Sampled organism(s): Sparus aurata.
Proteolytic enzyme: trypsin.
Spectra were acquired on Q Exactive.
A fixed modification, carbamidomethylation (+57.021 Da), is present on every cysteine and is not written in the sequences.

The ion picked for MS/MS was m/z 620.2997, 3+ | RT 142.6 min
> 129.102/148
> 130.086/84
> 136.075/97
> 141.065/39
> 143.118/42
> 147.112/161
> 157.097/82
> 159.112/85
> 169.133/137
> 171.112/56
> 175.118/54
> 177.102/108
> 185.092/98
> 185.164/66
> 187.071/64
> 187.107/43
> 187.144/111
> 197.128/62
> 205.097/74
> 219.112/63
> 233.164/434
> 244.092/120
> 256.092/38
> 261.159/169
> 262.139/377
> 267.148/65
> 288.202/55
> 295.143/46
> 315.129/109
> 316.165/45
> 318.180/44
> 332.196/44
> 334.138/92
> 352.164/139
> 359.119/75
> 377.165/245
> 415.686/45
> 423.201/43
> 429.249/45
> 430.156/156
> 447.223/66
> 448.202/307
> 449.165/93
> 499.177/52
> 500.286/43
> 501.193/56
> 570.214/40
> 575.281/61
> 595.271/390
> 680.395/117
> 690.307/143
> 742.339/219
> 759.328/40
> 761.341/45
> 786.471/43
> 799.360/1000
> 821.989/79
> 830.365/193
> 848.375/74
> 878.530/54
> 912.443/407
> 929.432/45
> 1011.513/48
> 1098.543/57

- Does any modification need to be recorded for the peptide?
  None to report.

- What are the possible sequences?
  FIADQDASVIGFFADDK - very strong

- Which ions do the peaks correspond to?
  147.112 y1, 262.139 y2, 377.165 y3, 448.202 y4, 595.271 y5, 742.339 y6, 799.360 y7, 912.443 y8, 1011.513 y9, 1098.543 y10, 261.159 b2, 332.196 b3, 447.223 b4, 575.281 b5, 690.307 b6, 761.341 b7, 848.375 b8, 129.102 y1-H2O, 130.086 y1-NH3, 830.365 b8-H2O, 929.432 b9-H2O, 233.164 a2, 143.118 internal IG-CO, 159.112 internal SV-CO, 171.112 internal IG, 177.102 internal GF-CO, 187.071 internal AD, 187.107 internal SV, 205.097 internal GF, 219.112 internal FA, 244.092 internal DQ, 267.148 internal FF-CO, 295.143 internal FF, 315.129 internal ADQ, 318.180 internal IGF, 334.138 internal FAD, 352.164 internal GFF, 359.119 internal DQD, 423.201 internal GFFA, 430.156 internal ADQD, 449.165 internal FADD

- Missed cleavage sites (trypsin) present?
  No missed cleavages.

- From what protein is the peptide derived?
  Protein disulfide-isomerase (PDIA3, A0A671XUZ4), residues 141 to 157.